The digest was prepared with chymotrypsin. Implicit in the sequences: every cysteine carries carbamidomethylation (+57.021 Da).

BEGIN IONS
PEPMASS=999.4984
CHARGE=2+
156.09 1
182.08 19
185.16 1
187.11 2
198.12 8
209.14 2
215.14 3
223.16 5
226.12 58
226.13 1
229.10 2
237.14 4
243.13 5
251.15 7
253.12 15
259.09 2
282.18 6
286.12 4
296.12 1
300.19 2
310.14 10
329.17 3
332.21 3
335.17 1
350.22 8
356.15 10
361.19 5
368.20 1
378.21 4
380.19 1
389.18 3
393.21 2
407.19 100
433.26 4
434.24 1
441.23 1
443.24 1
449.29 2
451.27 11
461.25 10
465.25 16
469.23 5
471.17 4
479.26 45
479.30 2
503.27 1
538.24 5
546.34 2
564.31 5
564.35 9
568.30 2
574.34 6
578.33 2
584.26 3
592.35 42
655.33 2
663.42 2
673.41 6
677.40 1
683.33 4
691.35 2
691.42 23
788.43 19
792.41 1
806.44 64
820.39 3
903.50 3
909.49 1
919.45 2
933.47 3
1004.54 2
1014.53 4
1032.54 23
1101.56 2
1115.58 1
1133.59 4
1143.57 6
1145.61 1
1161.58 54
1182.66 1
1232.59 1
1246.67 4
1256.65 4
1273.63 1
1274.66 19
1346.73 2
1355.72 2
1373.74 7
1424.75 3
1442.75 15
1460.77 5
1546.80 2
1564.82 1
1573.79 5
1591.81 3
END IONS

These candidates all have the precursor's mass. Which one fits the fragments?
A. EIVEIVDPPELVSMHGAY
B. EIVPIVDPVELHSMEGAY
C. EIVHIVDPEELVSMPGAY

C fits best. Matching b and y ions: 4 for A, 4 for B and 17 for C.

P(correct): 0.99
Peak annotations:
y1: 182.08
internal VS: 187.11
internal VH-CO: 209.14
a2: 215.14
internal HI-CO: 223.16
internal PGA: 226.12
internal MP: 229.10
internal VH: 237.14
b2: 243.13
internal HI: 251.15
y2: 253.12
internal EE: 259.09
internal LVS-H2O: 282.18
internal MPG: 286.12
internal LVS: 300.19
y3: 310.14
internal IVH: 350.22
internal PEE: 356.15
y4-H2O: 389.18
y4: 407.19
internal VHIV: 449.29
a4: 451.27
b4-H2O: 461.25
internal HIVD: 465.25
internal PEEL: 469.23
internal DPEE: 471.17
b4: 479.26
y5: 538.24
a5: 564.35
internal PEELV: 568.30
b5-H2O: 574.34
b5: 592.35
internal PEELVS: 655.33
a6: 663.42
b6-H2O: 673.41
b6: 691.42
b7-H2O: 788.43
b7: 806.44
b8: 903.50
a9: 1004.54
b9-H2O: 1014.53
b9: 1032.54
a10: 1133.59
b10-H2O: 1143.57
b10: 1161.58
a11: 1246.67
b11-H2O: 1256.65
b11: 1274.66
b12-H2O: 1355.72
b12: 1373.74
b13-H2O: 1442.75
b13: 1460.77
b14-H2O: 1573.79
b14: 1591.81